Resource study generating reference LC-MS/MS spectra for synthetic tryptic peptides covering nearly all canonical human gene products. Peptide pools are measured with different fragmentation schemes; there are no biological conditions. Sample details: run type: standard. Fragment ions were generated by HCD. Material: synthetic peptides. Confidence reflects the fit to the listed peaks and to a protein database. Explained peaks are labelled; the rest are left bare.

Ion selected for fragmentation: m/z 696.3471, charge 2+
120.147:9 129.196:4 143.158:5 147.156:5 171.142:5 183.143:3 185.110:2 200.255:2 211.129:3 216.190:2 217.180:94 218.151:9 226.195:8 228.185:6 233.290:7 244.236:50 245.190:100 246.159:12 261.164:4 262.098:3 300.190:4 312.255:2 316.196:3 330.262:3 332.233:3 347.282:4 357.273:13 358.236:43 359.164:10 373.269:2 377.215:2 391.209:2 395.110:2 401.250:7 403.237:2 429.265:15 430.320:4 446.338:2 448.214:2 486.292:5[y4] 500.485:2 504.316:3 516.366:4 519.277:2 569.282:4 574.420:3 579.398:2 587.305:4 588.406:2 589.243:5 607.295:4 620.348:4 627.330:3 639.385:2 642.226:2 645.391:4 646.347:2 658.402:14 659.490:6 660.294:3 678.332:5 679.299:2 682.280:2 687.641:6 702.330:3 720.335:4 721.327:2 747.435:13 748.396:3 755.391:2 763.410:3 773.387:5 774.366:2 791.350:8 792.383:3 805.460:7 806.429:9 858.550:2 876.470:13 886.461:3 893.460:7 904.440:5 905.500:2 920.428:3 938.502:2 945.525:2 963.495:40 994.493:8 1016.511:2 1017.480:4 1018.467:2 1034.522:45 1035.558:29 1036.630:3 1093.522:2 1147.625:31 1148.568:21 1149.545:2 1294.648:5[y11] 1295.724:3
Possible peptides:
1. PFLASEC[Carbamidomethyl]TELPK (prob. 0.60)
Observed mass: 1390.680 Da
Probable co-eluting peptide: GIEVTSWTADASR, charge 2, m/z 696.84; its peaks: 448.214 is y4, 587.305 is b6, 773.387 is b7, 1093.522 is y10